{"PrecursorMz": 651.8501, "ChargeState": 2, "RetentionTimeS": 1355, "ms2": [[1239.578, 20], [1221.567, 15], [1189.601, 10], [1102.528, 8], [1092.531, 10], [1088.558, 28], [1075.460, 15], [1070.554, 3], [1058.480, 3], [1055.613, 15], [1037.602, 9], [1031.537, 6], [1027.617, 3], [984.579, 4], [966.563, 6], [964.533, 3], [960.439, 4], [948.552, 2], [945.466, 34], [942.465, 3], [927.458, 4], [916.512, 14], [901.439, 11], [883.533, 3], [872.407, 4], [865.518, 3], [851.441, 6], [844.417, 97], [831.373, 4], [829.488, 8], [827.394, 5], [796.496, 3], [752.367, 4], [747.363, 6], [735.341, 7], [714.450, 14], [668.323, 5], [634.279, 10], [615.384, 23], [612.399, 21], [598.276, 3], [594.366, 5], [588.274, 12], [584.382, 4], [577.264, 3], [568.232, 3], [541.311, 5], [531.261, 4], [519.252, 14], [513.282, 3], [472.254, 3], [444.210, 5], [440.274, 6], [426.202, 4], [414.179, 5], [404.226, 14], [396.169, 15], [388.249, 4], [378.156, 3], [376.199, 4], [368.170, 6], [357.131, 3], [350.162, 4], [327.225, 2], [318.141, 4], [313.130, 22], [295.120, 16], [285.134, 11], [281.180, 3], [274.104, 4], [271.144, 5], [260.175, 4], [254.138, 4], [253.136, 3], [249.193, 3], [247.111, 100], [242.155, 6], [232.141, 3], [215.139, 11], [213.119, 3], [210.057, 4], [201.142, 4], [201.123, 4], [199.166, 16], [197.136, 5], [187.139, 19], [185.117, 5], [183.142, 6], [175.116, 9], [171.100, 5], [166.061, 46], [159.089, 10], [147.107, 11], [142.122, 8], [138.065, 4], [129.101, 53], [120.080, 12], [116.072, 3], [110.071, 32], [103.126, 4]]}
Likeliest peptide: LTGN[Deamidated]SDVGGLQIK 90%
Modified residues: deamidation on N4
Elemental formula: C55H95N15O21
Calculated mass: 1301.6827 Da
Matched intensity: 16%
Cleavages seen: 7 of 12
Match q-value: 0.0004
Observed mass: 1301.686 Da
Peak identities:
m/z 129.101: y1-H2O
m/z 1088.558: y11
m/z 615.384: y6
m/z 714.450: y7
m/z 916.512: y9
m/z 215.139: b2
m/z 1189.601: y12
m/z 829.488: y8
m/z 1031.537: y10
m/z 1070.554: y11-H2O

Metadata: Digestion protease: trypsin.